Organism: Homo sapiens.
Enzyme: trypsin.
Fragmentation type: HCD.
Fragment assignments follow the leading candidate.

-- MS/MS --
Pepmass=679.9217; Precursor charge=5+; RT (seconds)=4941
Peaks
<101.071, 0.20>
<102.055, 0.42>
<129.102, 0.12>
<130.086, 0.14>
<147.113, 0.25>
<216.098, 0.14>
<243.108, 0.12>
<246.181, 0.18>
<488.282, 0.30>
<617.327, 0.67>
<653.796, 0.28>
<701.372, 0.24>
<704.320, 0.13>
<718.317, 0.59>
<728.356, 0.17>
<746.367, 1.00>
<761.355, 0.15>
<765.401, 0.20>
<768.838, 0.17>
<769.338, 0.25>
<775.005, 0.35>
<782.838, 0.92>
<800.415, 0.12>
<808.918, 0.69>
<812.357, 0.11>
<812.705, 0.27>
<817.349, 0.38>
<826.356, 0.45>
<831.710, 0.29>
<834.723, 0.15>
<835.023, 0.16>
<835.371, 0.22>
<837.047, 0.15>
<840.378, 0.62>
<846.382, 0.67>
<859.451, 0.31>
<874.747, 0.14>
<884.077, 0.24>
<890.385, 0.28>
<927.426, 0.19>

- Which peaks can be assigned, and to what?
  101.07,imm Q
102.06,imm E
129.10,y1-H2O
130.09,y1-NH3
147.11,y1
216.10,int SQ
243.11,int NQ
246.18,y2
488.28,y4
617.33,y5
653.80,b10^2+
701.37,y12^2+
718.32,b11^2+
728.36,y6-H2O
746.37,y6
761.36,b6
765.40,y13^2+
775.01,b19^3+
782.84,b12^2+
808.92,y14^2+
812.71,b20^3+
817.35,b13-H2O^2+
826.36,b13^2+
846.38,b21^3+
859.45,y7
884.08,b22^3+

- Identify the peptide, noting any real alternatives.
  ARQEFEERMEEESQSQGRDLTLEENQVK
Assignment confidence: very high, 99%

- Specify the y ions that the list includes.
  y1, y2, y4, y5, y6, y7, y12, y13 and y14.

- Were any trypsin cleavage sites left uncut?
  3 in total, after R2, R8 and R18.